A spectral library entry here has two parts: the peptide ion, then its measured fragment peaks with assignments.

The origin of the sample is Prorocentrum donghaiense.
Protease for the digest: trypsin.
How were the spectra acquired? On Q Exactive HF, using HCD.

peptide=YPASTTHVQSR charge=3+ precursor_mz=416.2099
- 986.506 / 3 "y9"
- 915.460 / 9 "y8"
- 828.426 / 6 "y7"
- 727.383 / 7 "y6"
- 626.335 / 15 "y5"
- 580.921 / 2
- 489.278 / 27 "y4"
- 440.219 / 2
- 434.190 / 2
- 422.195 / 1
- 390.209 / 14 "y3"
- 304.390 / 2
- 304.358 / 2
- 262.150 / 6 "y2"
- 261.123 / 2 "b2"
- 256.128 / 3 "internal PAS"
- 240.573 / 2
- 233.127 / 4 "a2"
- 219.433 / 3
- 209.140 / 2
- 187.143 / 2
- 175.119 / 6 "y1"
- 171.077 / 2
- 170.609 / 1
- 169.097 / 12 "internal PA"
- 159.076 / 2 "internal AS"
- 147.113 / 1
- 147.043 / 10
- 141.102 / 20 "internal PA-CO"
- 136.075 / 100 "immonium Y"
- 129.102 / 2
- 120.537 / 1
- 119.049 / 9
- 110.071 / 22 "immonium H"
- 106.787 / 1
Estimated confidence: very strong

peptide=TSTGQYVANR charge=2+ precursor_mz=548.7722
- 1121.789 / 4
- 995.473 / 6
- 908.458 / 64 "y8"
- 807.406 / 81 "y7"
- 790.375 / 6 "b8-H2O"
- 750.386 / 21 "y6"
- 733.363 / 4 "y6-NH3"
- 680.503 / 4
- 622.330 / 100 "y5"
- 459.267 / 73 "y4"
- 381.870 / 4
- 360.198 / 79 "y3"
- 350.854 / 5
- 349.150 / 6 "internal GQY"
- 343.171 / 4 "y3-NH3"
- 338.145 / 6
- 326.147 / 4
- 315.488 / 4
- 292.508 / 4
- 289.161 / 16 "y2"
- 287.135 / 20 "internal TGQ"
- 282.265 / 5
- 272.126 / 20 "b3-H2O"
- 269.123 / 21 "internal TGQ-H2O"
- 239.050 / 4
- 228.096 / 7
- 226.118 / 5
- 210.088 / 7
- 189.087 / 50 "b2"
- 186.087 / 9 "internal GQ"
- 176.103 / 10
- 175.118 / 33 "y1"
- 171.076 / 31 "b2-H2O"
- 161.092 / 81 "a2"
- 159.076 / 8 "internal TG"
- 158.092 / 9 "y1-NH3"
- 143.081 / 45
- 141.066 / 6 "internal TG-H2O"
- 136.076 / 8 "immonium Y"
- 130.086 / 6
- 129.102 / 17
- 129.066 / 4
- 122.138 / 5
- 116.071 / 33
- 115.087 / 4
- 110.071 / 10
- 101.071 / 29 "immonium Q"
Estimated confidence: very strong

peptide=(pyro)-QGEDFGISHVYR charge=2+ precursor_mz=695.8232
- 1239.825 / 4
- 1205.662 / 4
- 1093.545 / 6 "y9"
- 1003.562 / 5
- 978.505 / 17 "y8"
- 922.360 / 6
- 887.419 / 6
- 831.443 / 86 "y7"
- 814.432 / 4 "y7-NH3"
- 774.423 / 17 "y6"
- 675.355 / 100
- 658.469 / 3
- 658.336 / 4
- 657.344 / 4
- 617.221 / 22 "b6"
- 599.213 / 4 "b6-H2O"
- 588.323 / 33
- 571.214 / 4
- 560.194 / 7 "b5"
- 532.196 / 13
- 515.543 / 4
- 514.188 / 6
- 496.181 / 4
- 451.262 / 28
- 413.129 / 66 "b4"
- 395.119 / 14 "b4-H2O"
- 385.142 / 4
- 338.182 / 44 "y2"
- 323.133 / 4
- 320.122 / 5 "internal DFG"
- 304.402 / 4
- 304.368 / 10
- 299.056 / 3
- 298.102 / 35 "b3"
- 270.110 / 8 "a3"
- 263.137 / 7 "internal VY"
- 263.102 / 4 "internal DF"
- 248.161 / 4
- 245.075 / 13 "internal ED"
- 242.151 / 3
- 235.143 / 14 "internal VY-CO"
- 235.107 / 14 "internal DF-CO"
- 225.097 / 7 "internal SH"
- 205.097 / 3 "internal FG"
- 185.128 / 19
- 175.119 / 48 "y1"
- 175.106 / 3
- 173.128 / 4
- 169.133 / 3
- 169.059 / 7 "b2"
- 167.898 / 3
- 159.091 / 4
- 157.133 / 15
- 155.081 / 4
- 147.113 / 8
- 145.060 / 5
- 141.065 / 4 "a2"
- 136.076 / 25 "immonium Y"
- 130.087 / 4
- 130.050 / 8
- 129.102 / 17
- 120.081 / 79 "immonium F"
- 110.071 / 5 "immonium H"
- 102.055 / 21 "immonium E"
- 101.070 / 4 "immonium Q"
Estimated confidence: very strong

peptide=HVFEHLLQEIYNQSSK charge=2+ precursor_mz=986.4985
- 1736.877 / 15
- 1735.826 / 23
- 1588.818 / 7
- 1459.750 / 20 "y12"
- 1409.731 / 7 "b11"
- 1322.677 / 23 "y11"
- 1281.644 / 6
- 1246.652 / 21 "b10"
- 1218.673 / 8
- 1217.670 / 6
- 1209.606 / 33 "y10"
- 1206.551 / 6
- 1139.608 / 6
- 1134.560 / 5
- 1133.573 / 28 "b9"
- 1096.522 / 21 "y9"
- 1079.504 / 7 "y9-NH3"
- 1074.453 / 27
- 1010.525 / 8
- 1004.527 / 15 "b8"
- 997.515 / 6
- 968.469 / 21 "y8"
- 928.512 / 15
- 897.453 / 6
- 880.434 / 6
- 876.473 / 27 "b7"
- 839.427 / 13 "y7"
- 769.388 / 7
- 763.391 / 39 "b6"
- 735.389 / 19 "a6"
- 726.339 / 31 "y6"
- 650.307 / 26 "b5"
- 640.350 / 8
- 629.266 / 8
- 622.305 / 19 "a5"
- 577.315 / 15
- 567.287 / 9 "b9^2"
- 563.275 / 30 "y5"
- 546.246 / 9 "y5-NH3"
- 527.256 / 18 "internal FEHL"
- 513.241 / 31 "b4"
- 449.234 / 16 "y4"
- 414.176 / 20 "internal FEH"
- 384.203 / 19 "b3"
- 366.192 / 42 "b3-H2O"
- 325.187 / 8
- 321.175 / 34 "y3"
- 313.148 / 6
- 311.171 / 6
- 304.394 / 19
- 299.172 / 15
- 286.139 / 9
- 278.115 / 6 "internal YN"
- 261.156 / 6
- 256.166 / 7
- 254.149 / 17
- 251.149 / 7 "internal HL"
- 243.108 / 6 "internal NQ"
- 242.150 / 7 "internal LQ"
- 237.134 / 100 "b2"
- 235.106 / 6
- 234.144 / 23 "y2"
- 228.133 / 14
- 226.154 / 8
- 226.117 / 20
- 217.133 / 5
- 216.097 / 17 "internal QS"
- 215.138 / 6
- 212.102 / 15
- 211.143 / 6
- 209.139 / 92 "a2"
- 201.123 / 8
- 200.103 / 8
- 199.107 / 6
- 198.087 / 6 "internal QS-H2O"
- 197.128 / 7
- 185.128 / 19
- 185.091 / 6
- 183.147 / 5
- 175.118 / 43
- 173.128 / 7
- 171.112 / 9
- 169.133 / 6
- 169.097 / 15
- 164.118 / 16
- 159.112 / 7
- 159.091 / 15
- 157.133 / 18
- 157.096 / 5
- 155.081 / 22
- 147.112 / 38 "y1"
- 141.102 / 5
- 136.075 / 64 "immonium Y"
- 130.086 / 21 "y1-NH3"
- 129.102 / 65 "y1-H2O"
- 120.081 / 44 "immonium F"
- 115.086 / 8
- 110.071 / 87 "immonium H"
- 104.053 / 15
- 101.071 / 27 "immonium Q"
Estimated confidence: very strong

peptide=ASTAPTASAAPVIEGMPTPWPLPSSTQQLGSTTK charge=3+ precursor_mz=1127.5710
- 1925.973 / 10 "y18"
- 1727.864 / 19 "y16"
- 1630.825 / 5 "y15"
- 1446.739 / 4
- 1444.761 / 88 "y14"
- 1444.366 / 4
- 1324.661 / 4 "b15"
- 1245.659 / 28
- 1234.623 / 100 "y12"
- 1064.582 / 13
- 1050.542 / 12 "y10"
- 1025.513 / 9 "b12"
- 993.550 / 19
- 965.514 / 4
- 963.494 / 4 "y9"
- 894.480 / 30
- 868.457 / 4
- 862.465 / 4 "y8"
- 829.403 / 12 "b10"
- 825.416 / 9
- 811.397 / 17 "b10-H2O"
- 795.412 / 12
- 793.384 / 17
- 781.386 / 17
- 769.401 / 5
- 758.361 / 11 "b9"
- 740.353 / 12 "b9-H2O"
- 734.400 / 8 "y7"
- 722.346 / 10
- 698.350 / 9
- 695.365 / 9
- 682.332 / 12
- 669.325 / 4 "b8-H2O"
- 653.335 / 15
- 651.305 / 4
- 627.314 / 15 "internal PVIEGM"
- 617.818 / 10 "y12^2"
- 606.345 / 10 "y6"
- 582.293 / 14 "b7-H2O"
- 570.286 / 9
- 554.272 / 14
- 551.317 / 9
- 499.250 / 17 "internal PTASAA"
- 496.273 / 10 "internal PVIEG"
- 494.274 / 15 "internal PWPL"
- 493.258 / 22 "y5"
- 485.251 / 4
- 483.236 / 10
- 481.240 / 12
- 455.239 / 9
- 454.242 / 17
- 439.255 / 9 "internal PVIE"
- 428.214 / 8 "b5"
- 410.202 / 4 "b5-H2O"
- 386.183 / 5
- 381.191 / 10 "internal PWP"
- 357.179 / 7
- 349.208 / 9 "y3"
- 339.164 / 7
- 331.159 / 9 "b4"
- 313.187 / 4
- 313.149 / 22 "b4-H2O"
- 310.211 / 5 "internal PVI"
- 304.382 / 8
- 296.161 / 5 "internal PTP"
- 285.146 / 4
- 284.138 / 74
- 278.149 / 10 "internal PTP-H2O"
- 270.144 / 8 "internal TAP"
- 268.166 / 5 "internal APV"
- 256.144 / 58
- 252.133 / 8 "internal TAP-H2O"
- 242.149 / 4
- 242.113 / 22 "b3-H2O"
- 226.118 / 5
- 224.102 / 14
- 211.143 / 17
- 199.108 / 18
- 197.128 / 11
- 185.164 / 4
- 185.092 / 5
- 183.149 / 29
- 181.097 / 15
- 175.119 / 11
- 171.112 / 18
- 169.133 / 7
- 169.097 / 9
- 159.091 / 17 "immonium W"
- 157.097 / 4
- 147.113 / 10 "y1"
- 137.175 / 4
- 136.075 / 12
- 130.086 / 5 "y1-NH3"
- 130.065 / 5
- 129.102 / 16 "y1-H2O"
- 125.071 / 12
- 120.081 / 9
- 116.071 / 4 "y2-NH3^2"
- 104.053 / 13 "immonium M"
- 101.071 / 4 "immonium Q"
Estimated confidence: very strong